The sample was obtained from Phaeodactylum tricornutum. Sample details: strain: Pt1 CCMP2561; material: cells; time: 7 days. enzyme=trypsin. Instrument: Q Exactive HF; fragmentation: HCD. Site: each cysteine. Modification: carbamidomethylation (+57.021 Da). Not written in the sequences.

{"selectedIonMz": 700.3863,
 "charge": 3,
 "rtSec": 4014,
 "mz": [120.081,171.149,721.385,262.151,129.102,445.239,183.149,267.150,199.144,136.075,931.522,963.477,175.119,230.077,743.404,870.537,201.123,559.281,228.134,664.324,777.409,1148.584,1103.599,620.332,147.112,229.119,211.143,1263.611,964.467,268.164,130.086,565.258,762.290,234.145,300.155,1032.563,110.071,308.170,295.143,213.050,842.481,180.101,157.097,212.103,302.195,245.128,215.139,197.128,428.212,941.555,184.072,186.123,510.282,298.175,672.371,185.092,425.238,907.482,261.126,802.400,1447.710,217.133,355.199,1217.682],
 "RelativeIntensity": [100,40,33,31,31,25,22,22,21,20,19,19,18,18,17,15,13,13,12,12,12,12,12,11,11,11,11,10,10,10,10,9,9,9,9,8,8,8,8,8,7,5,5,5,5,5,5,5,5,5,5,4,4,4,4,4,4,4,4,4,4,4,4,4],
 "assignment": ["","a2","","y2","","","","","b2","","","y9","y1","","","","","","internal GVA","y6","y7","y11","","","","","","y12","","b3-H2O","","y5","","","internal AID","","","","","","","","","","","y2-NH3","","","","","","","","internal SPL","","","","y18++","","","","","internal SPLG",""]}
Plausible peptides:
1) VVSPLGVAIDGKGEIVTSDSR: 99%
Mods: none
Chemical formula: C90H155N25O32
Precursor mass error: +4.8 ppm
Intensity explained: 29%
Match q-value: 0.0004
Taxon: Phaeodactylum tricornutum